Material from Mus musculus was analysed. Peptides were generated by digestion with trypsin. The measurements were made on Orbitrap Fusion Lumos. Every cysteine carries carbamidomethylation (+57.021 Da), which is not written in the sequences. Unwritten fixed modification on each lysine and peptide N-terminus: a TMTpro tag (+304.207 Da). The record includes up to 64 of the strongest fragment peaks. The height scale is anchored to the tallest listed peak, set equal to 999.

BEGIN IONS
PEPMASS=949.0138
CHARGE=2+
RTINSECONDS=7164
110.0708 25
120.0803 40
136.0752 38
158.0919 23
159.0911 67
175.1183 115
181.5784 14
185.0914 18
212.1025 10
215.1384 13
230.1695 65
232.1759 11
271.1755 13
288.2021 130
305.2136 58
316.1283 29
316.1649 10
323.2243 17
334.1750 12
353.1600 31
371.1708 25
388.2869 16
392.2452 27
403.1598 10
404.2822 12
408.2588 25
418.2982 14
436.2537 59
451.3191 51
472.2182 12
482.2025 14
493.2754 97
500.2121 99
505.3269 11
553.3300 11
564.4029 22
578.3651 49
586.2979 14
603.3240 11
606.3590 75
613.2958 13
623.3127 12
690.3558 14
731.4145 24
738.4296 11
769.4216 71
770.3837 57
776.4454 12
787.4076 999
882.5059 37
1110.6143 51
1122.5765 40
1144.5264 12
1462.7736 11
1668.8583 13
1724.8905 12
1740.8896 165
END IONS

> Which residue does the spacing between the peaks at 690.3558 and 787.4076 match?
The gap amounts to 97.0518; the matching residue is proline (P) at residue mass 97.0528.

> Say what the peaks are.
136.08 (imm. Y) | 158.09 (y1-NH3) | 159.09 (imm. W) | 175.12 (y1) | 185.09 (int. PS) | 271.18 (y2-NH3) | 288.20 (y2) | 305.21 (cleaved tag) | 316.13 (int. WE) | 334.18 (int. GIY) | 353.16 (int. PSW-H2O) | 371.17 (int. PSW) | 403.16 (int. SWE) | 408.26 (a1) | 436.25 (b1) | 493.28 (b2) | 500.21 (int. PSWE) | 578.37 (a3) | 586.30 (y4-NH3) | 603.32 (y4) | 606.36 (b3) | 613.30 (int. PSWEI) | 690.36 (y5) | 769.42 (b4) | 770.38 (y6-NH3) | 787.41 (y6) | 882.51 (b5) | 1110.61 (b7) | 1462.77 (b10-H2O)

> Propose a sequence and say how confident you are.
1. MGIYILDPSWEIR 0.99